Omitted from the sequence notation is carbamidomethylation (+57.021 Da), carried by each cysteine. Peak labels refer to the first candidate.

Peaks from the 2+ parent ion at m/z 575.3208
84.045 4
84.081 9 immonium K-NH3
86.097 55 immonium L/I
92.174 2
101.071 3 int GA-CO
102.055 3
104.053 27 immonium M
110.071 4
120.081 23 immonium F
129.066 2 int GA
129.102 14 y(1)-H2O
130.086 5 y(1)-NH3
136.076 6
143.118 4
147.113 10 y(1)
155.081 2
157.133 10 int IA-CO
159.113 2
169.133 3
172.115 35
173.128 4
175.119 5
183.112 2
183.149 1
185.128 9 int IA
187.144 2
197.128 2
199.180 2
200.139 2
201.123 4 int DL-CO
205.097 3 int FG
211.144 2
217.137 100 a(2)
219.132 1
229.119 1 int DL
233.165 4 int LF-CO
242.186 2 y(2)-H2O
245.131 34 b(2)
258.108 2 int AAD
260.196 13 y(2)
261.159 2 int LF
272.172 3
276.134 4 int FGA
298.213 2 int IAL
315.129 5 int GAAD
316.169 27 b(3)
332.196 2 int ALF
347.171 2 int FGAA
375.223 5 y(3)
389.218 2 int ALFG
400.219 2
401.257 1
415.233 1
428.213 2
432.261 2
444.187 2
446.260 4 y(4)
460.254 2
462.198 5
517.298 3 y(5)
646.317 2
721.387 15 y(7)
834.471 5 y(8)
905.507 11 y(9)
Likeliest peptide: MIALFGAADLK (0.99)
Mods: none
Calculated monoisotopic mass: 1148.6264 Da
Error: +0.6 ppm
Intensity explained: 79%
Backbone bonds with an ion: 8 of 10
Protein: DUF1456 domain-containing protein (VSAL_I1323, B6EKC4)
Species: Aliivibrio salmonicida
Observed mass: 1148.627 Da

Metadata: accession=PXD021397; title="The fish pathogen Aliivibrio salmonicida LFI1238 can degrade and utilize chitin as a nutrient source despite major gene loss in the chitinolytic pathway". The biological material was derived from Aliivibrio salmonicida LFI1238. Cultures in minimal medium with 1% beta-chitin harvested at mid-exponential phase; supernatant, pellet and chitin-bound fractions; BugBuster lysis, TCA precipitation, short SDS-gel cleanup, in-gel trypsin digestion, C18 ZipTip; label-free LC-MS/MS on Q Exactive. Digestion was done with trypsin. The peptide ions were fragmented by HCD; the mass spectrometer was Q Exactive.